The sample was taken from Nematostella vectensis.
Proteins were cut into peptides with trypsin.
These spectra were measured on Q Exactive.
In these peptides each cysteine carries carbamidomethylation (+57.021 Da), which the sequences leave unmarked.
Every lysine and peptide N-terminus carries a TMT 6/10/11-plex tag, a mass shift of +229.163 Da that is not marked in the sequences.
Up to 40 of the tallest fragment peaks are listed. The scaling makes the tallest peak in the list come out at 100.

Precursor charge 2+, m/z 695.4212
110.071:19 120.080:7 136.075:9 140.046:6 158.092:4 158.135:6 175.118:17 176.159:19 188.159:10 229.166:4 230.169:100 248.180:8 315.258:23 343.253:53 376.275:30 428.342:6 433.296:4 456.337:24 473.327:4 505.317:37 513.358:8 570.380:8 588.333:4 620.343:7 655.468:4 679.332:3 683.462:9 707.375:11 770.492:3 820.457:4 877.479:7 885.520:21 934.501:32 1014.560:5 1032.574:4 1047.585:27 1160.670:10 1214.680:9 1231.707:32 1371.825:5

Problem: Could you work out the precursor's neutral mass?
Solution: 1388.828 Da, the result of (m/z minus 1.00728) times 2.

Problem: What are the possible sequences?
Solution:
1. LIGGLSDEK | confident, 99%

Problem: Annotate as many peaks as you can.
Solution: 230.169 -> cleaved tag | 315.258 -> a1 | 343.253 -> b1 | 376.275 -> y1 | 428.342 -> a2 | 456.337 -> b2 | 505.317 -> y2 | 513.358 -> b3 | 570.380 -> b4 | 620.343 -> y3 | 655.468 -> a5 | 683.462 -> b5 | 707.375 -> y4 | 770.492 -> b6 | 820.457 -> y5 | 877.479 -> y6 | 885.520 -> b7 | 934.501 -> y7 | 1014.560 -> b8 | 1047.585 -> y8